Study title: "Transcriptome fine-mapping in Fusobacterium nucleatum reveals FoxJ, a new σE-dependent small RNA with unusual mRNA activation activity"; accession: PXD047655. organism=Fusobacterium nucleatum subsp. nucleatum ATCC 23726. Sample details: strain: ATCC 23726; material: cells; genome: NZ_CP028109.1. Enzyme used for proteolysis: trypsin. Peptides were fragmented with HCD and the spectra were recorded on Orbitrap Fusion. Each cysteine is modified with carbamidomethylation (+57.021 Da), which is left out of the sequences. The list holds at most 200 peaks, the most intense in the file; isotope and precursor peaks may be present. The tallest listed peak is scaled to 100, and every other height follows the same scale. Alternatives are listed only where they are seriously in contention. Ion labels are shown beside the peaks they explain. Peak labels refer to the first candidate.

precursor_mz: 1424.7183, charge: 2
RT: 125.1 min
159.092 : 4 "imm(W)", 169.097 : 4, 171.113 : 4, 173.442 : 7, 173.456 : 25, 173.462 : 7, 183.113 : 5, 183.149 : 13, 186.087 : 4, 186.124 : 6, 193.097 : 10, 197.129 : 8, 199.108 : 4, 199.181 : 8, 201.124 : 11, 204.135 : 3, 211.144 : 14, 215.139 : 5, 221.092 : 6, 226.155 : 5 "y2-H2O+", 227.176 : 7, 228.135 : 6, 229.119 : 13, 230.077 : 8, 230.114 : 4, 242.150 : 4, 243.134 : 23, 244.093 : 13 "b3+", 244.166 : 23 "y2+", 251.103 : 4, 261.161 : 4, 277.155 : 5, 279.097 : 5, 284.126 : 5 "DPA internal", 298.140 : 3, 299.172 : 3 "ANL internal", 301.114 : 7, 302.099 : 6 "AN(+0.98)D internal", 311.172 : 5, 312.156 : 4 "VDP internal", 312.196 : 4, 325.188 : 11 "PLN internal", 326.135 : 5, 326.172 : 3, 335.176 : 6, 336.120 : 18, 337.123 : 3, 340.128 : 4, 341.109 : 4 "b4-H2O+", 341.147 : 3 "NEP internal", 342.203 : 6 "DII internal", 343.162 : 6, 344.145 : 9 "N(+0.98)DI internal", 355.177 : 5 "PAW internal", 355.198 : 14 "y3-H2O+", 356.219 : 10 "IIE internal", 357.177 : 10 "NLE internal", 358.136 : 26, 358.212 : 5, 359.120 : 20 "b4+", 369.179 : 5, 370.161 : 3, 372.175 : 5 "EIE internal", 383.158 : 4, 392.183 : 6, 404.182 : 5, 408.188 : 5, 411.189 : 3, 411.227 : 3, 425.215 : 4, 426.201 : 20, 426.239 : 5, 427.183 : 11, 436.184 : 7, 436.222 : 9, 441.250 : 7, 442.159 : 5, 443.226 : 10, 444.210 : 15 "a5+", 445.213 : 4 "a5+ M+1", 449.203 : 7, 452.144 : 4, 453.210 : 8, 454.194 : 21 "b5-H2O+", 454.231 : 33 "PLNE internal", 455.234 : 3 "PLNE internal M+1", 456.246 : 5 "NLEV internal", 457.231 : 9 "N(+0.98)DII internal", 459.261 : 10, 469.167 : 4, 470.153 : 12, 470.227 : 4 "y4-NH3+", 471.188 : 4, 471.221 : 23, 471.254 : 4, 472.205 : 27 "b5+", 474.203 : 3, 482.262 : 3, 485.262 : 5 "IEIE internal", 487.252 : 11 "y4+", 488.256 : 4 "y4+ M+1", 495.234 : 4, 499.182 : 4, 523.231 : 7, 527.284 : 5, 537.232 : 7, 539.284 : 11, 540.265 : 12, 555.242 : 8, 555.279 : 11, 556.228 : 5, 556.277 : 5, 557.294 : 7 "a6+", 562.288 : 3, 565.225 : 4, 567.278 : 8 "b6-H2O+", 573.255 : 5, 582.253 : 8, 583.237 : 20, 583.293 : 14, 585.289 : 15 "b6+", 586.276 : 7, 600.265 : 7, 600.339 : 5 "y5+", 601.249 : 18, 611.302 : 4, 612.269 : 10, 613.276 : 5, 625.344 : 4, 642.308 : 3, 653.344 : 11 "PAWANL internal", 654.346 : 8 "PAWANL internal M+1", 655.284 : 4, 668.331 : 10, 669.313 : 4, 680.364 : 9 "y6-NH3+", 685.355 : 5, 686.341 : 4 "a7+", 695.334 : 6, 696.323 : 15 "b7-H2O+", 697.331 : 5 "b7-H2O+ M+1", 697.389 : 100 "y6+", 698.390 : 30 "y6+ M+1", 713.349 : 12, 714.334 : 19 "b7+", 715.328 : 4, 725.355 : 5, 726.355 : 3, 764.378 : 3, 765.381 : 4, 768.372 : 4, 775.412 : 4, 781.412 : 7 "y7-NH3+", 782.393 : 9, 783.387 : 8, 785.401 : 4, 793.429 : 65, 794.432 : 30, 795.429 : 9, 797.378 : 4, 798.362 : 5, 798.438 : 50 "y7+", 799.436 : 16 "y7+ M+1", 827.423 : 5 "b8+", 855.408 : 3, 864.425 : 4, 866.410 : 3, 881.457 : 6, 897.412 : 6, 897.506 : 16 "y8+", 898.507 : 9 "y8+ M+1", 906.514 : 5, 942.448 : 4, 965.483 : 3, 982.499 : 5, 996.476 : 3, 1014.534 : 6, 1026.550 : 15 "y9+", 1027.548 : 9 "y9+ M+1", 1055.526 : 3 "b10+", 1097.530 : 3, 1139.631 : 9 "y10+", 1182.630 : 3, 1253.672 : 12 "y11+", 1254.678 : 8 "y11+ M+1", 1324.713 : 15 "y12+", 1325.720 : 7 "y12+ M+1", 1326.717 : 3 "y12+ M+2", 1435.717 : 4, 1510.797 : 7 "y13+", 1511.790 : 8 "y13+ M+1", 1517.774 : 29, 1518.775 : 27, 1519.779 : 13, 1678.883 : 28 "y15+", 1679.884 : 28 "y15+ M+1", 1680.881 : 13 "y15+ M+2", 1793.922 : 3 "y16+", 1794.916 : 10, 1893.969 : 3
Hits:
1. GAN(+0.98)DIIEIEVDPAWANLEVTPLNEPK (good)
PTMs: deamidation on N3; Elemental formula: C127H198N30O44; Intensity explained: 44%; Cleavages seen: 19 of 25